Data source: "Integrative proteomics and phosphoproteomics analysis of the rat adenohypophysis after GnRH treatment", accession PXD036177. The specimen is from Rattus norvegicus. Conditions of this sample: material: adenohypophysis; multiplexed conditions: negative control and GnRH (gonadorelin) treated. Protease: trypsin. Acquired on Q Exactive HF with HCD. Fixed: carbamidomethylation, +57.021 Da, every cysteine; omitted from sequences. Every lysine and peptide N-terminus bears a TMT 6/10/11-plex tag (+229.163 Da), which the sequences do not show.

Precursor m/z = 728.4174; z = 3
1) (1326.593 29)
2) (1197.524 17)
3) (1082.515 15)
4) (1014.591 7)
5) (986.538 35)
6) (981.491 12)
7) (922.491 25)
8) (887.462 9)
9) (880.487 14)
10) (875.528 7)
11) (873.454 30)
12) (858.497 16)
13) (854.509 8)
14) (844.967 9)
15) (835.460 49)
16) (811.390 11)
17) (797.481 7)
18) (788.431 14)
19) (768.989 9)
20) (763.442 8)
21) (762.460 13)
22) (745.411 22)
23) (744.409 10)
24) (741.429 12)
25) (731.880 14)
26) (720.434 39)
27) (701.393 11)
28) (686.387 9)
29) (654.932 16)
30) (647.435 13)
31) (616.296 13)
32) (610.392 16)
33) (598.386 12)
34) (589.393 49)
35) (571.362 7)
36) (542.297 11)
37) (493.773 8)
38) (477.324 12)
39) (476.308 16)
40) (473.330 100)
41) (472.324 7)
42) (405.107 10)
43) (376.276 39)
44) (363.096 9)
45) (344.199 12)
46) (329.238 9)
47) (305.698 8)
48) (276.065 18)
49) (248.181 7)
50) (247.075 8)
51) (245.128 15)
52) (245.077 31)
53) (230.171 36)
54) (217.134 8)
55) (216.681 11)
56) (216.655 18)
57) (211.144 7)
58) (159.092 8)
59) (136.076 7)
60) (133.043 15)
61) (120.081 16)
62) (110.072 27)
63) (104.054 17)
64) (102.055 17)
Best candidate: GGDVSVELPFVLMHPK
Confidence: very high, 99%
Molecular formula: C95[13C]8H165N21[15N]2O26S | Calculated monoisotopic mass: 2182.2226 Da | Error: +3.6 ppm | Explained intensity: 35% | Bond coverage: 8 of 15 | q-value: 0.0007 | Protein's organism: Rattus norvegicus | Neutral mass: 2182.230 Da | Stretches of unproven order: G1-V6, P9-V11
Peak labels:
y1 376.276
y2 473.330
y3 610.392
y3^2 305.698
y4 741.429
y5 854.509
b6 744.409
b7 873.454
b8 986.538
int. PFV 344.199
imm E 102.055
imm M 104.054
imm H 110.072
imm F 120.081
cleaved tag 230.171